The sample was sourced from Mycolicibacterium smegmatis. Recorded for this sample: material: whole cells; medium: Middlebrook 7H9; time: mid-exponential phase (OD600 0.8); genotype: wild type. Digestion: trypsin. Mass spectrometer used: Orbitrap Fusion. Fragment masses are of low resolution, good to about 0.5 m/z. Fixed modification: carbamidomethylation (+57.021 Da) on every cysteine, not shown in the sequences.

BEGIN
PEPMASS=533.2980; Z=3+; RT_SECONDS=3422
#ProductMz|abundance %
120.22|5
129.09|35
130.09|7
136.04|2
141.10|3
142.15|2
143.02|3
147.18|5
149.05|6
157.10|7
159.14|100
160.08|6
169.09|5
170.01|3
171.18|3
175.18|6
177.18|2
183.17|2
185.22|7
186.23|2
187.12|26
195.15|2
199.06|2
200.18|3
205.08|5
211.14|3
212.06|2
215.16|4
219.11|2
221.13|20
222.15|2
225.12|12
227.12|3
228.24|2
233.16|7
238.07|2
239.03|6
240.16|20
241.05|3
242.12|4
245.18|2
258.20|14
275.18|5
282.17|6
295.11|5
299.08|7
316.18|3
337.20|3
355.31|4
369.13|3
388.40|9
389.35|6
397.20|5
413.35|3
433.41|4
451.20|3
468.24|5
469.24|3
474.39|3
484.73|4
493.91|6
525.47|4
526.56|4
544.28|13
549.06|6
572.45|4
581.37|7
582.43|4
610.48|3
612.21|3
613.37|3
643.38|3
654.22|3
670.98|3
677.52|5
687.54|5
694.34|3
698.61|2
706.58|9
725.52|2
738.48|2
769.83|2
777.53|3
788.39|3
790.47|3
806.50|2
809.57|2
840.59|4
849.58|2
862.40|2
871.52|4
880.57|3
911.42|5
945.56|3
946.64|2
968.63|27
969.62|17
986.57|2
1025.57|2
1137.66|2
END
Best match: SVADEKPALDAILQK
Probability correct: 0.99
Competing matches: none
PTMs: none | Calculated mass: 1596.8723 Da | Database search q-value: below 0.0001 | Protein: Lipase LipH (MSMEI_2983, I7G175) | Species: Mycolicibacterium smegmatis
Explained peaks: 129.09 (y1-H2O), 147.18 (y1), 159.14 (a2), 187.12 (b2), 240.16 (b3-H2O), 258.20 (b3), 275.18 (y2), 388.40 (y3), 572.45 (y5), 687.54 (y6), 706.58 (y13++), 871.52 (y8), 911.42 (b9), 968.63 (y9), 969.62 (y9 M+1)